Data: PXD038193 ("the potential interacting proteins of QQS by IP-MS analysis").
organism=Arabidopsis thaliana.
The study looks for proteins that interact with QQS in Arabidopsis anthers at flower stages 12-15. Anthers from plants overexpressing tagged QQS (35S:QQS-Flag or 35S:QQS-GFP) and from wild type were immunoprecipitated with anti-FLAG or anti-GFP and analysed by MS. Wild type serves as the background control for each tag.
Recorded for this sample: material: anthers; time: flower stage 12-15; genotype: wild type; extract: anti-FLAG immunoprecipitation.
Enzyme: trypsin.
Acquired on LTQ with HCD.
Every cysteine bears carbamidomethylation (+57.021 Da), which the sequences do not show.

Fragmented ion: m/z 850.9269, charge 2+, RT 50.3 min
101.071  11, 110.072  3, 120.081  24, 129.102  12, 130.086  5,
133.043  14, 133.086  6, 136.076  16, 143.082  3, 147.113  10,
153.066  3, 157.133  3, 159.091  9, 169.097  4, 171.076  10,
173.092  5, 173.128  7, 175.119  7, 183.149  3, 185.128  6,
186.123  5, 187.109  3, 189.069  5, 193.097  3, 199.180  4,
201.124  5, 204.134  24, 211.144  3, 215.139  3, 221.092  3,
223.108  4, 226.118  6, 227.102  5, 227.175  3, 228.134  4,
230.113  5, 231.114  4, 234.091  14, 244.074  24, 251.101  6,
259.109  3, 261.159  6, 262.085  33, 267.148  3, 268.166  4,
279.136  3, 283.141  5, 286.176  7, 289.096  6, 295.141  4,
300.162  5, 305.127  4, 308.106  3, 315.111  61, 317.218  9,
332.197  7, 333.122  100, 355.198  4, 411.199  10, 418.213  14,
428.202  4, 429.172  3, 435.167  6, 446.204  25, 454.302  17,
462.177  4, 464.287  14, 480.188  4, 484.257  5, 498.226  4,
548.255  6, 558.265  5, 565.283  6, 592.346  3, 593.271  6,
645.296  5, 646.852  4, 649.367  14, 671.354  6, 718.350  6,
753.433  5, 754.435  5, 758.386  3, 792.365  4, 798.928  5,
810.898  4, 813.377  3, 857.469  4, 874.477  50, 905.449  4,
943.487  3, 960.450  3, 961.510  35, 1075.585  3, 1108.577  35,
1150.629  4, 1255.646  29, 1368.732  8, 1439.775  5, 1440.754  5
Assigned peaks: y1 (147.113) | y2 (204.134) | y3 (317.218) | y4 (464.287) | y5 (592.346) | y6 (649.367) | y8 (874.477) | y9 (961.510) | y10 (1108.577) | y11 (1255.646) | y12 (1368.732) | y13 (1439.775) | b2 (262.085) | b3 (333.122) | b4 (446.204) | b5 (593.271) | y1-H2O (129.102) | y1-NH3 (130.086) | y2-H2O (186.123) | y2-NH3 (187.109) | b2-H2O (244.074) | b3-H2O (315.111) | a1 (133.043) | a2 (234.091) | a3 (305.127) | a4 (418.213) | a5 (565.283) | internal AL-CO (157.133) | internal TA (173.092) | internal AL (185.128) | internal PQ (226.118) | internal LF (261.159) | internal FF-CO (267.148) | internal TAL-H2O (268.166) | internal PQG (283.141) | internal TAL (286.176) | internal FF (295.141) | internal ALF (332.197) | internal PQGQ (411.199) | internal PQGQF (558.265) | internal PQGQFL (671.354) | immonium Q (101.071) | immonium F (120.081)
Call: CTALFFSPQGQFLGK
Certainty: 0.99
Mods: only the fixed ones; Precursor error: +0.0 ppm; Cleavages seen: 12 of 14; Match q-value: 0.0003; Observed mass: 1699.839 Da